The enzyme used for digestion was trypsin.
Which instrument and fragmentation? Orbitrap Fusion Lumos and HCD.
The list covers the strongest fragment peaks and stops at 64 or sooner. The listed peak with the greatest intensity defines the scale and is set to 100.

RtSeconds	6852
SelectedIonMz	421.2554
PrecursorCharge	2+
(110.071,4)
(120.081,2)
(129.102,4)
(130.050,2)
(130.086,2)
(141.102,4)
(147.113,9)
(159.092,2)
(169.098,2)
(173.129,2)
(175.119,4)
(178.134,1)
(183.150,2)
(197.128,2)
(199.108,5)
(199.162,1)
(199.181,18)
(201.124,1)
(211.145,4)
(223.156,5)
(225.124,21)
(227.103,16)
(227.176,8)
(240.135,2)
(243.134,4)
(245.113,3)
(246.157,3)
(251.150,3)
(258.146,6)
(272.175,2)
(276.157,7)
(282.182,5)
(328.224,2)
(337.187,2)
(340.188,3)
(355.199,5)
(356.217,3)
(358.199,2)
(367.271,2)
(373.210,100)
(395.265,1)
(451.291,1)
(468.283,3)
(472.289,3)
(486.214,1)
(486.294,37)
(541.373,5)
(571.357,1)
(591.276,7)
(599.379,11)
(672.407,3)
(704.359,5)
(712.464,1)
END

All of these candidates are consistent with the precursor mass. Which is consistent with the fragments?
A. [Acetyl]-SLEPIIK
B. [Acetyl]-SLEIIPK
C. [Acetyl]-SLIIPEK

Selected: C, [Acetyl]-SLIIPEK. b and y ions matched: 5 for A, 5 for B and 9 for C.

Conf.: 99%
Ions assigned: 147.113 -> y1 +K; 276.157 -> y2 +E; 373.210 -> y3 +P; 486.294 -> y4 +I; 599.379 -> y5 +I; 712.464 -> y6 +L; 130.050 -> b1 +[Acetyl]-S; 243.134 -> b2 +L; 356.217 -> b3 +I; 129.102 -> y1-H2O; 130.086 -> y1-NH3; 258.146 -> y2-H2O; 355.199 -> y3-H2O; 468.283 -> y4-H2O; 225.124 -> b2-H2O; 451.291 -> b4-H2O; 328.224 -> a3; 183.150 -> IP-CO internal; 199.108 -> PE-CO internal; 199.181 -> LI-CO internal; 211.145 -> IP internal; 227.103 -> PE internal; 227.176 -> LI internal; 340.188 -> IPE internal